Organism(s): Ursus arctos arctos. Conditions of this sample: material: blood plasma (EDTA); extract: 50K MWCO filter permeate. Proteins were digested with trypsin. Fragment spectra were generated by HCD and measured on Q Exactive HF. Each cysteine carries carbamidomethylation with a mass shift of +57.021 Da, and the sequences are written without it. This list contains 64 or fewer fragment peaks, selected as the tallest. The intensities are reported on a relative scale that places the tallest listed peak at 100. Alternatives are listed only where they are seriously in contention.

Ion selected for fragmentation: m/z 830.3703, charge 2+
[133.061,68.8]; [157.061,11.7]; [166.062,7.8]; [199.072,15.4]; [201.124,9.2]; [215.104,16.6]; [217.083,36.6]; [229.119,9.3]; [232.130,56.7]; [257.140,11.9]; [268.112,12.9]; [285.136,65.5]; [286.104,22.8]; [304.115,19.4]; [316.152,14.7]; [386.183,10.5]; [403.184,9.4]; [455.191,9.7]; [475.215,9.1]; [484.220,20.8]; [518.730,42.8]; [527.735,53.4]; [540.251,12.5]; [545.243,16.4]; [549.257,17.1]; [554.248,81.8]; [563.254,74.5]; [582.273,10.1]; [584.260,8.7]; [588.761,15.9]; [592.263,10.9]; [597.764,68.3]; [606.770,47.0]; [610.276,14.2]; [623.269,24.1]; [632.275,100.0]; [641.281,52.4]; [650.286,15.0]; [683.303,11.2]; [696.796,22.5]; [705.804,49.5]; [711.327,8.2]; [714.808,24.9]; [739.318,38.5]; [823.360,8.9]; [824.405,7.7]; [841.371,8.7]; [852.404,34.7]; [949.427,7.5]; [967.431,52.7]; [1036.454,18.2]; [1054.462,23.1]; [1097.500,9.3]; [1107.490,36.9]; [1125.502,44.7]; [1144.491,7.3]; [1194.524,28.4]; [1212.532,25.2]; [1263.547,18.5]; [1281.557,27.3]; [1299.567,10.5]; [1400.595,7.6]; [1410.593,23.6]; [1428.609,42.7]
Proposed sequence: FHTSHELDSASSEVN
Match confidence: 0.99
Not ruled out: none close
Modifications: none | Formula: C69H102N20O28 | Mass error: +5.3 ppm | Cleavages seen: 12 of 14 | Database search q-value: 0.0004 | Measured neutral mass: 1658.726 Da
Annotation:
133.061 y1
199.072 int(SE-H2O)
201.124 int(LD-CO)
215.104 y2-NH3
217.083 int(SE)
229.119 int(LD)
232.130 y2
257.140 a2
285.136 b2
286.104 int(SSE-H2O)
304.115 int(SSE)
316.152 int(LDS)
386.183 b3
403.184 int(SSEV)
455.191 int(TSHE)
475.215 b8-H2O²⁺
484.220 b8²⁺
518.730 b9-H2O²⁺
527.735 b9²⁺
554.248 b10-H2O²⁺
563.254 b10²⁺
592.263 b5-H2O
597.764 b11-H2O²⁺
606.770 b11²⁺
610.276 b5
641.281 b12-H2O²⁺
650.286 b12²⁺
705.804 b13-H2O²⁺
711.327 a6
714.808 b13²⁺
739.318 b6
824.405 a7
852.404 b7
949.427 b8-H2O
967.431 b8
1036.454 b9-H2O
1054.462 b9
1097.500 a10
1107.490 b10-H2O
1125.502 b10
1194.524 b11-H2O
1212.532 b11
1281.557 b12-H2O
1299.567 b12
1410.593 b13-H2O
1428.609 b13